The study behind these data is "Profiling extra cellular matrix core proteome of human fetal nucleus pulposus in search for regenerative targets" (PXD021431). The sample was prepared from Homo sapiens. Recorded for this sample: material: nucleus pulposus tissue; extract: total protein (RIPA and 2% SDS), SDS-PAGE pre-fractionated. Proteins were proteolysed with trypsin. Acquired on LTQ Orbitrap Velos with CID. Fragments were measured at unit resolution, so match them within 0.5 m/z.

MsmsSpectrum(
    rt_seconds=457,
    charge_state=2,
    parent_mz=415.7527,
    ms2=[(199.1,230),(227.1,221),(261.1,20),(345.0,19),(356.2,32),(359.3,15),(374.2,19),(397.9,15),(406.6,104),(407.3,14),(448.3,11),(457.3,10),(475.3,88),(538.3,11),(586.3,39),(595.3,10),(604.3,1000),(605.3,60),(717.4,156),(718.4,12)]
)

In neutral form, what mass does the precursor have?
Multiplying (m/z − 1.00728) by 2 gives a neutral mass of 829.491 Da.

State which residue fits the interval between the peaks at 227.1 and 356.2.
Spacing 129.1 -> glutamate (E), residue mass 129.0.

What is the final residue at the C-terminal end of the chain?
Lysine [K].

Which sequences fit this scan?
#1 ILETIGGK, probability 0.99

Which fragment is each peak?
- a2, 199.1
- b2, 227.1
- y3, 261.1
- b3, 356.2
- precursor-H2O++, 406.6
- y5, 475.3
- y6-H2O, 586.3
- y6, 604.3
- y6 13C, 605.3
- y7, 717.4
- y7 13C, 718.4

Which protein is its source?
Periostin (POSTN, Q15063), residues 448 to 455.

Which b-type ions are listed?
b2 and b3.

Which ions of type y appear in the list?
y3, y5, y6 and y7.